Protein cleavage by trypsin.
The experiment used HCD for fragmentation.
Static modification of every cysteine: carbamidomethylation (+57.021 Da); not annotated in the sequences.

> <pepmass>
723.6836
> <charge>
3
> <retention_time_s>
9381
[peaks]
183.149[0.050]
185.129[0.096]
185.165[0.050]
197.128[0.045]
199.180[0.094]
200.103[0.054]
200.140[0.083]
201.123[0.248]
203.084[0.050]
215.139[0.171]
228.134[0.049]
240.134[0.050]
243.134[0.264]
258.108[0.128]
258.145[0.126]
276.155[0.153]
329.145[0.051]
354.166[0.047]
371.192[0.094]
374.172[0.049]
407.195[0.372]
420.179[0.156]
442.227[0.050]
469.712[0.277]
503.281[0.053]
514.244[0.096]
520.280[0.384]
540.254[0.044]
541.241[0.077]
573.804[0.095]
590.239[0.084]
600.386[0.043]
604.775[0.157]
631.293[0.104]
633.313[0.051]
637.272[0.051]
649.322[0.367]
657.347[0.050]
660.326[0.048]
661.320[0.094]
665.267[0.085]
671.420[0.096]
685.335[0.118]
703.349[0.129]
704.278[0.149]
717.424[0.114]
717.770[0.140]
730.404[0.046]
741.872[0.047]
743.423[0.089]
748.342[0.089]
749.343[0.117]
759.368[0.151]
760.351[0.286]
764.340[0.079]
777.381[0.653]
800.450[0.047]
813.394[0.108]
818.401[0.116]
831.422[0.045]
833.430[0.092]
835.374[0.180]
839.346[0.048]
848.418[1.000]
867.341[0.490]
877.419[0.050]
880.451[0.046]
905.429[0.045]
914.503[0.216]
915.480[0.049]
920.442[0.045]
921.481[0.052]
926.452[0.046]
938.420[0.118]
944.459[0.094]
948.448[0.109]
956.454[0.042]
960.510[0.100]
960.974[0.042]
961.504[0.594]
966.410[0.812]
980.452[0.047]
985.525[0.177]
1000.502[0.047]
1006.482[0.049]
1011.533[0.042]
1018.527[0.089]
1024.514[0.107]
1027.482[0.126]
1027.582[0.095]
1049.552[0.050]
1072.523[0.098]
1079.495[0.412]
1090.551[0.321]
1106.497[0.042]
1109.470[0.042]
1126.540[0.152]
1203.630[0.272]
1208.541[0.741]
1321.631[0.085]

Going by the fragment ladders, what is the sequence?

A precursor at m/z 723.6836 with charge 3+ means a neutral mass of 2168.029 Da.

y ladder (C-terminus first), start = water + proton (19.018):
y2 276.155: +257.137 = maybe E + K, or R + T; order not shown
y3 407.195: +131.040 = M
y4 520.280: +113.085 = L/I
y5 649.322: +129.042 = E
y6 777.381: +128.059 = Q
y7 848.418: +71.037 = A
y8 961.504: +113.086 = L/I
y9 1090.551: +129.047 = E
y10 1203.630: +113.079 = L/I
From the last y ion up to MH+: 965.41 = a gap of unknown composition

b series, read from the N-terminus, starting from a proton (1.007):
b2 203.084: +202.077 = maybe A + M, or D + S, or T + T; order not shown
b 590.239: +387.155 = a gap of unknown composition
b 704.278: +114.039 = N
b 867.341: +163.063 = Y
b 966.410: +99.069 = V
b 1079.495: +113.085 = L/I
b 1208.541: +129.046 = E
b 1321.631: +113.090 = L/I

The steps fix (202.077 Da)(387.155 Da)NYVLELAQELM(257.137 Da), where a mass stands for residues that they leave open. L = Leu or Ile.

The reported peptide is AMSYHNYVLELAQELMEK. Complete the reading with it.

202.077: AM, 202.078 by calculation
387.155: SYH, 387.154 by calculation
257.137: EK, 257.138 by calculation
Total: 2168.028 Da calculated, 2168.029 Da from the precursor.

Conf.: 99%
What each peak is: 276.155 = y2, 407.195 = y3, 520.280 = y4, 649.322 = y5, 777.381 = y6, 848.418 = y7, 961.504 = y8, 1090.551 = y9, 1203.630 = y10, 203.084 = b2, 590.239 = b5, 704.278 = b6, 867.341 = b7, 966.410 = b8, 1079.495 = b9, 540.254 = b9++, 1208.541 = b10, 604.775 = b10++, 1321.631 = b11, 661.320 = b11++, 258.145 = y2-H2O, 759.368 = y6-H2O, 760.351 = y6-NH3, 1072.523 = y9-H2O, 839.346 = a7, 938.420 = a8, 185.129 = int LA, 200.103 = int AQ, 215.139 = int LE-CO, 243.134 = int LE, 258.108 = int QE, 329.145 = int AQE, 371.192 = int QEL, 374.172 = int ELM, 442.227 = int ELAQ, 514.244 = int HNYV